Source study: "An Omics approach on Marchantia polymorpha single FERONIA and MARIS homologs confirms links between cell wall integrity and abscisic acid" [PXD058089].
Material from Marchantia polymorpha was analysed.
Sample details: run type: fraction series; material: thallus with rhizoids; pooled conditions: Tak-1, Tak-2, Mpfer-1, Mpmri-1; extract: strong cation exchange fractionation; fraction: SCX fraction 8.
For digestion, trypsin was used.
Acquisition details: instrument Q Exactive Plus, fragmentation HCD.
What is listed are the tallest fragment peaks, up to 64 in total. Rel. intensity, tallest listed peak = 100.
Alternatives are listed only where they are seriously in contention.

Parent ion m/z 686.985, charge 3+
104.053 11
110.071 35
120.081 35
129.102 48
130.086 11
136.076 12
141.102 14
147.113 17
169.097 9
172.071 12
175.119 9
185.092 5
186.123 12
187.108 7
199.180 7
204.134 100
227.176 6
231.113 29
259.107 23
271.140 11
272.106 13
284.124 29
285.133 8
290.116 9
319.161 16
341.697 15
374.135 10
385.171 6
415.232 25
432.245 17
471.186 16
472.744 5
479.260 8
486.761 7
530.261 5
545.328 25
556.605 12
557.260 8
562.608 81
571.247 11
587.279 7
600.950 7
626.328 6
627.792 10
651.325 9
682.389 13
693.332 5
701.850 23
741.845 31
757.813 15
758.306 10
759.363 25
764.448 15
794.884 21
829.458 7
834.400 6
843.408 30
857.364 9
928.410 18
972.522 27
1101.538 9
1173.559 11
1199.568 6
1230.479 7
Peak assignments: 110.071 imm. H, 120.081 imm. F, 129.102 y1-H2O, 130.086 y1-NH3, 141.102 PA-CO internal, 147.113 y1, 169.097 PA internal, 186.123 y2-H2O, 187.108 y2-NH3, 199.180 LL-CO internal, 204.134 y2, 227.176 LL internal, 231.113 a2, 259.107 b2, 284.124 DPA internal, 285.133 FH internal, 319.161 y3, 341.697 y6 2+, 374.135 b3, 385.171 PADT internal, 415.232 y7 2+, 432.245 y4, 471.186 b4, 472.744 y8 2+, 479.260 HLLD internal, 530.261 y9 2+, 545.328 y5, 562.608 y15 3+, 587.279 y10 2+, 600.950 y16 3+, 651.325 y11 2+, 682.389 y6, 693.332 y12-NH3 2+, 701.850 y12 2+, 757.813 b13 2+, 758.306 b7, 759.363 y13 2+, 794.884 y14 2+, 829.458 y7, 834.400 y15-H2O 2+, 843.408 y15 2+, 928.410 b16 2+, 1173.559 y10, 1230.479 b11
Rank 1: (pyro)-QFDPADTKNDDFHLLDGK (99%)
Chemical formula: C91H131N23O32
Theoretical neutral mass: 2057.9330 Da
Cleavages seen: 16 of 17
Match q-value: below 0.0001